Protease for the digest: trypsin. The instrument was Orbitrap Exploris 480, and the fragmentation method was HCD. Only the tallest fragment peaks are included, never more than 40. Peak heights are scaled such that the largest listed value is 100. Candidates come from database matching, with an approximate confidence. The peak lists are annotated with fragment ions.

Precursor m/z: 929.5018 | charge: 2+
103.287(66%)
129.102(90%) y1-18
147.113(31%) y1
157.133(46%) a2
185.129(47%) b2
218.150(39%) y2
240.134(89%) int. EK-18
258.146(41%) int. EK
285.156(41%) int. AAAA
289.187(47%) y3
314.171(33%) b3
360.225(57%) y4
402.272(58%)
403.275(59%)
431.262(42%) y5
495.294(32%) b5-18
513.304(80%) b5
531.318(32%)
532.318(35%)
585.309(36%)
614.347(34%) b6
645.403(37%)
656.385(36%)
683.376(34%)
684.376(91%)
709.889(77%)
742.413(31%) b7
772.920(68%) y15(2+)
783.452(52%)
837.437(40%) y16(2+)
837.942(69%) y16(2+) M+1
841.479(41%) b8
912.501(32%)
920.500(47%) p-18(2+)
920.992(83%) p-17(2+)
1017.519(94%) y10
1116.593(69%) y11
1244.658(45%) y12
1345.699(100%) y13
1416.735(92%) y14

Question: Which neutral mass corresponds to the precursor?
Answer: 1856.989 Da = 2 × (m/z − 1.00728).

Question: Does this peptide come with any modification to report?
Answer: No, none to report.

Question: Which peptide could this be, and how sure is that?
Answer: AIEKATQVNETELAAAAK (prob. 0.98)

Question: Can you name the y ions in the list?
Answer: y1, y2, y3, y4, y5, y10, y11, y12, y13, y14, y15 and y16.

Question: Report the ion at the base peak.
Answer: m/z 1345.699 is y13: the last 13 residues (TQVNETELAAAAK), charge 1+.

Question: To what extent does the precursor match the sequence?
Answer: Error in ppm: +2.5 (calculated m/z 929.4995).

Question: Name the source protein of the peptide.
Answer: Nucleoid-associated protein Celly_2719 (Celly_2719, F0RAH3, Cellulophaga lytica), residues 77 to 94.